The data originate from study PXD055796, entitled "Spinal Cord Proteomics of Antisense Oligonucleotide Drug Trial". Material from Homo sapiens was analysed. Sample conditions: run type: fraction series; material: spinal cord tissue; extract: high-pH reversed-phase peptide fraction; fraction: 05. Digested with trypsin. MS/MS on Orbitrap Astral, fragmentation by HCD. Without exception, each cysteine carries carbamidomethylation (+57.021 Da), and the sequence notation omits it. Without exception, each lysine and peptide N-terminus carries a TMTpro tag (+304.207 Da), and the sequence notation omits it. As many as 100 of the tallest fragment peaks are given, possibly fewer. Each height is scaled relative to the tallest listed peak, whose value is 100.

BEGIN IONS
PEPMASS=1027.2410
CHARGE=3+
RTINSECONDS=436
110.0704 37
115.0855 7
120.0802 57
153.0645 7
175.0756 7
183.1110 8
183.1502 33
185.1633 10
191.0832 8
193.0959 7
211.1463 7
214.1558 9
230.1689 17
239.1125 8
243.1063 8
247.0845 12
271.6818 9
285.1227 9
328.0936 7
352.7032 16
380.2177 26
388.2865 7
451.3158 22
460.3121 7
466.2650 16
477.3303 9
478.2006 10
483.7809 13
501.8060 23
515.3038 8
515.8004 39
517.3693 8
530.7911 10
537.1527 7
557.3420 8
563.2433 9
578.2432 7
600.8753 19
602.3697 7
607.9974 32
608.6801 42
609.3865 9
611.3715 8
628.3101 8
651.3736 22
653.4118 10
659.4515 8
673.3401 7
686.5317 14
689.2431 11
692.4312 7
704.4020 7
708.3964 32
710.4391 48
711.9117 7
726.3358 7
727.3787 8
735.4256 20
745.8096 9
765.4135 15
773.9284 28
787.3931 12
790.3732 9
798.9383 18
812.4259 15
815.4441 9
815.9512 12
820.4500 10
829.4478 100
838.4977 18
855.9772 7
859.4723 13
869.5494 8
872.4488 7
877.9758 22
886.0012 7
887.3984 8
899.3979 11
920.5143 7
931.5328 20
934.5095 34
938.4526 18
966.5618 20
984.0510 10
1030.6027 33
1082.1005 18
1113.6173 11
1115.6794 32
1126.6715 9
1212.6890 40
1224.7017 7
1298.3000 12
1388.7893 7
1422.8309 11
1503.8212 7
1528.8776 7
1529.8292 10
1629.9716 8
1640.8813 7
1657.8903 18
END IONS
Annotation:
ion	m/z
y1+	451.32
y3+	653.41
y4+	710.44
y5+	838.50
y6+	966.56
y6++	483.78
y7+	1113.62
y8+	1212.69
y10+	1422.83
y10++	711.91
b3+	704.40
b3++	352.70
b5+	931.53
b5++	466.27
b6+	1030.60
b6++	515.80
b9++	651.37
b10++	708.40
b11+	1529.83
b11++	765.41
b12+	1657.89
b12++	829.45
b13++	877.98
b14++	934.51
b15++	984.05
y4-H2O+	692.43
b2-H2O+	557.34
b7-NH3+	1126.67
b12-NH3+	1640.88
b12-H2O++	820.45
internal NQ	243.11
immonium F	120.08
Possible sequences: {"RNENLVITGNNQPIVFQQGTTK": "confident"}
Molecular formula: C122[13C]14H225N35[15N]4O41
Theoretical neutral mass: 3078.7071 Da
Intensity explained: 46%
Bond coverage: 15 of 21
Species: Homo sapiens
Residues whose order the peaks leave open: R1-E3, N4-L5, I7-G9